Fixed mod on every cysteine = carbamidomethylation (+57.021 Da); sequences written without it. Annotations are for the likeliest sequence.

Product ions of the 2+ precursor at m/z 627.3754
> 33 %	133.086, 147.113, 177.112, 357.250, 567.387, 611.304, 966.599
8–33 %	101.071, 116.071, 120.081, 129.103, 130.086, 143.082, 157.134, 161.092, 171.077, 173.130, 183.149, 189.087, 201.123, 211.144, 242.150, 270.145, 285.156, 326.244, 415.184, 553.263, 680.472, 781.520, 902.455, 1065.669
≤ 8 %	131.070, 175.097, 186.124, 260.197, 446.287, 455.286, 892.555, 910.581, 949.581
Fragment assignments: y1 +K 147.113; y2 +L 260.197; y3 +P 357.250; y5 +PI 567.387; y6 +L 680.472; y7 +T 781.520; y9 +GQ 966.599; y10 +V 1065.669; b2 +ST 189.087; y1-H2O 129.103; y1-NH3 130.086; y8-NH3 892.555; y8-H2O^2+ 446.287; y9-NH3 949.581; b2-H2O 171.077; b3-H2O 270.145; a2 161.092; int TV-CO 173.130; int LP-CO 183.149; int TV 201.123; int LP 211.144; int VGQ 285.156; Q immonium 101.071
Rank 1: STVGQTLPIPLK [high, 99%]
Modified residues: none
Molecular formula: C57H100N14O17
Monoisotopic mass: 1252.7391 Da
Explained intensity: 61%
Source protein: Glucokinase regulatory protein (GCKR, Q14397)
Protein positions: 439-450
Organism: Homo sapiens
Precursor neutral mass: 1252.736 Da
Stretches of unproven order: S1-T2, G4-Q5, P8-I9

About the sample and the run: Species: Homo sapiens. The sample: method: Q Exactive, LC-MS/MS. Fragmentation type: HCD.